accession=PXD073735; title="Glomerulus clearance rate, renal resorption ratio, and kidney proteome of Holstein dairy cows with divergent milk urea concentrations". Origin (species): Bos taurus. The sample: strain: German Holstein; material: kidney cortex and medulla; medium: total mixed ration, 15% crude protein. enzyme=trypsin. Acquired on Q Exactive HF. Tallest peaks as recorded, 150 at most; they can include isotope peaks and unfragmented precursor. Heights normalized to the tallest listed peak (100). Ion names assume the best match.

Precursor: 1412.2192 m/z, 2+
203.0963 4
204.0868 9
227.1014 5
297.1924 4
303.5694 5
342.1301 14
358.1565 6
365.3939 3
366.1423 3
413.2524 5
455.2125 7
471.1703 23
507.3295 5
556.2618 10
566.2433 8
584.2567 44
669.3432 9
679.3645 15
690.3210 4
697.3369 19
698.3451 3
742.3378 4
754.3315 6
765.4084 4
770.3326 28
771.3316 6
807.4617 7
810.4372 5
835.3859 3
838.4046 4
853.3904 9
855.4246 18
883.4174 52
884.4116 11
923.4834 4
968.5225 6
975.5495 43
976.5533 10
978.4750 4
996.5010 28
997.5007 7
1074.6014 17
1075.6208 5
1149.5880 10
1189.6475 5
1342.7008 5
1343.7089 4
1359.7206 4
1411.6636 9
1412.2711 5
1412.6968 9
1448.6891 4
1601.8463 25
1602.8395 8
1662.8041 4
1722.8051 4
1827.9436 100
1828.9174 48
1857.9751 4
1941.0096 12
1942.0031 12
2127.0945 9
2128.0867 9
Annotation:
1827.94 y(17)
883.42 b(7)
584.26 b(5)
975.55 y(9)
770.33 int PEDEIW
996.50 b(8)
1601.85 y(15)
471.17 int PEDE
697.34 b(6)
855.42 a(7)
1074.60 y(10)
679.36 y(6)
342.13 int PED
1941.01 y(18)
1942.00 y(18) 13C
556.26 a(5)
976.55 y(9) 13C
2128.09 y(19) 13C
669.34 a(6)
2127.09 y(19)
1602.84 y(15) 13C
566.24 b(5)-18
807.46 y(7)
455.21 b(4)
997.50 b(8) 13C
771.33 int PEDEIW 13C
227.10 int PE
507.33 int PAKPI
1189.65 y(11)
413.25 int IWL
978.48 b(8)-18
1448.69 b(12)
297.19 int PAK
698.35 b(6) 13C
Candidate: IPEDEIWLPEPESVDVPAKPITTTF, confident
Molecular formula: C131H199N27O42
Taxon: Bos taurus
Precursor neutral mass: 2822.424 Da
Termini: one end was not made by the enzyme